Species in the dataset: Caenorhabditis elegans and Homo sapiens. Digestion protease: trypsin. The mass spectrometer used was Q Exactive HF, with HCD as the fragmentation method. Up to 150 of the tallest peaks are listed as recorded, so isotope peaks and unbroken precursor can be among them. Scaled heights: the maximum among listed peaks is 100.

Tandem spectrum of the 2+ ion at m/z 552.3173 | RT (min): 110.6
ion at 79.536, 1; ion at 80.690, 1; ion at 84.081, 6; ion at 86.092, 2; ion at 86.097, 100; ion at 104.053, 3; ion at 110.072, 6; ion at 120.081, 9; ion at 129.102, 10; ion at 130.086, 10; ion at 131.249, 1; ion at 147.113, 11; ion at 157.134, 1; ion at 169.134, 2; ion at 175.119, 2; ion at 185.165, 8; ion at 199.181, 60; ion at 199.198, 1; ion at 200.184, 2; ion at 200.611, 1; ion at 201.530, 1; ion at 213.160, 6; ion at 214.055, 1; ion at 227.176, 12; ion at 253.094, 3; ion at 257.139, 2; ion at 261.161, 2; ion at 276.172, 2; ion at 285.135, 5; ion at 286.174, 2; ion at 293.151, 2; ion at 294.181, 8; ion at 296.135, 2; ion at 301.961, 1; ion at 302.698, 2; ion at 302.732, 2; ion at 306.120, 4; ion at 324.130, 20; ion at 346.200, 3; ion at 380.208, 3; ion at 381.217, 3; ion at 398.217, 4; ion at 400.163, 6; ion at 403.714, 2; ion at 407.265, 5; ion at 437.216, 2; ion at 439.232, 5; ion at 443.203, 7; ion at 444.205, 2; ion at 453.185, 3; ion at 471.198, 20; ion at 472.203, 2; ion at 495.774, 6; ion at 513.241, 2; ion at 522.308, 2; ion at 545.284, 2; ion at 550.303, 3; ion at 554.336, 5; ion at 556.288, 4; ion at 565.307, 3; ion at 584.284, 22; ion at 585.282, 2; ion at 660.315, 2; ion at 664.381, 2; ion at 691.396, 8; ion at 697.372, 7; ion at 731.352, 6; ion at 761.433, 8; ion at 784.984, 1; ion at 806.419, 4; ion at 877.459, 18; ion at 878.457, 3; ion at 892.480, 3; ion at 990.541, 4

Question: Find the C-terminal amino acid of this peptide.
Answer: Lysine [K].

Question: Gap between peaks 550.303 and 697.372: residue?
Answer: Gap 147.069: phenylalanine (F), residue mass 147.068.

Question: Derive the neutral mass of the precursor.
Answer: Subtract 1.00728 from the m/z and multiply the result by 2: 1102.620 Da.

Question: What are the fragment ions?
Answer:
86.10	imm. L/I
199.18	a2
324.13	ADH internal
471.20	ADHF internal
877.46	y7
227.18	b2
147.11	y1
129.10	y1-H2O
130.09	y1-NH3
120.08	imm. F
691.40	y5
294.18	y2
697.37	b6
110.07	imm. H
84.08	imm. K-NH3
495.77	y8²⁺
400.16	DHF internal
554.34	y4
407.27	y3
285.14	HF internal
439.23	y7²⁺
398.22	HFL internal
806.42	y6
990.54	y8
878.46	y7+i
346.20	y5²⁺
253.09	DH internal
550.30	b5
257.14	HF-CO internal
472.20	ADHF internal+i
261.16	FL internal
437.22	IADH internal
200.18	a2+i
545.28	HFLF internal
403.71	y6²⁺
276.17	y2-H2O

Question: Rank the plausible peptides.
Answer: LIADHFLFK (prob. 99%)

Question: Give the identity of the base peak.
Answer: The identity of the m/z 86.097 peak is imm. L/I: the immonium ion of leucine or isoleucine.

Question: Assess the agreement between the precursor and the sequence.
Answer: A theoretical m/z of 552.3160 puts the error at +2.3 ppm.

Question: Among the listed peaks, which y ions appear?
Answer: y1, y2, y3, y4, y5, y6, y7 and y8.

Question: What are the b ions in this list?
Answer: b2, b5 and b6.